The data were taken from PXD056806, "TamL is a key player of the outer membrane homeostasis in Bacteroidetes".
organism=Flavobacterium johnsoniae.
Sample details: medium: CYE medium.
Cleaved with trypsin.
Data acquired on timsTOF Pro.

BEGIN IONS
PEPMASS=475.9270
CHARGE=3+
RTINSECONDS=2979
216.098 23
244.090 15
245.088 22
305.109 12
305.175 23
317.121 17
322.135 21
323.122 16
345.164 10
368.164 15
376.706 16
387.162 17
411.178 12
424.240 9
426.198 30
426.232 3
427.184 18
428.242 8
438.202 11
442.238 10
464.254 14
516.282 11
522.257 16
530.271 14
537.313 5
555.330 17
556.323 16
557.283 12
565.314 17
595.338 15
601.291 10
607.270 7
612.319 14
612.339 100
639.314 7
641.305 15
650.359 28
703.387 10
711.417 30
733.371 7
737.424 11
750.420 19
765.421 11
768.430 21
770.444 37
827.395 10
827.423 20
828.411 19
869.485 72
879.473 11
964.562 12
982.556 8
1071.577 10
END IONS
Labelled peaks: 216.098 (a2), 244.090 (b2), 305.175 (y3), 426.198 (b4-18), 426.232 (y9-18^2+), 427.184 (b4-17), 442.238 (y4), 537.313 (y5-18), 555.330 (y5), 557.283 (b5), 612.339 (y6), 641.305 (b6-17), 711.417 (y7), 750.420 (y8-18), 768.430 (y8), 869.485 (y9), 964.562 (y10-18), 982.556 (y10)
Top candidate: NEISLTGVGLHTGK
Assignment confidence: confident, 99%
Calculated monoisotopic mass: 1424.7623 Da
Intensity explained: 46%
Protein match: Multifunctional fusion protein (fabZ, A0A1M5SPV4)
Residues: 12-25
Organism: Flavobacterium johnsoniae
Neutral mass: 1424.759 Da